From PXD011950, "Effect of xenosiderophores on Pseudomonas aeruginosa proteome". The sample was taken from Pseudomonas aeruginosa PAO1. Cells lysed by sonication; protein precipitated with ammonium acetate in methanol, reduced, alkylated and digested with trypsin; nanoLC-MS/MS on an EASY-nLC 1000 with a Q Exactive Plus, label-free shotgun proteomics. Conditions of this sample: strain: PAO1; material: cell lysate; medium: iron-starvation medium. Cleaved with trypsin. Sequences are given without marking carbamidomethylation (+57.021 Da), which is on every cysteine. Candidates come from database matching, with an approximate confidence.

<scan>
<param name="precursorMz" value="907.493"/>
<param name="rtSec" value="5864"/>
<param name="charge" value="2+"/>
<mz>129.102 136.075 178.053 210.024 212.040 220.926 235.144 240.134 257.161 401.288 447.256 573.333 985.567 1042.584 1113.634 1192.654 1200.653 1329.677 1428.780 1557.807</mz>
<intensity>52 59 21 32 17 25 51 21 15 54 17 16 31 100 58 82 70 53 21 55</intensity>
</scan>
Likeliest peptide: KQEVESAGPTTIGDLIR
Posterior probability: 90%
Modified residues: none | Calculated monoisotopic mass: 1812.9581 Da | Bond coverage: 9 of 16 | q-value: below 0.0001 | Neutral mass: 1812.971 Da | Order taken from the database: K1-Q2, P9-I12, G13-D14, L15-R17
Annotation:
240.13  b2-NH3
257.16  b2
401.29  y3
573.33  y5
985.57  y9
1042.58  y10
1113.63  y11
1200.65  y12
1329.68  y13
1428.78  y14
1557.81  y15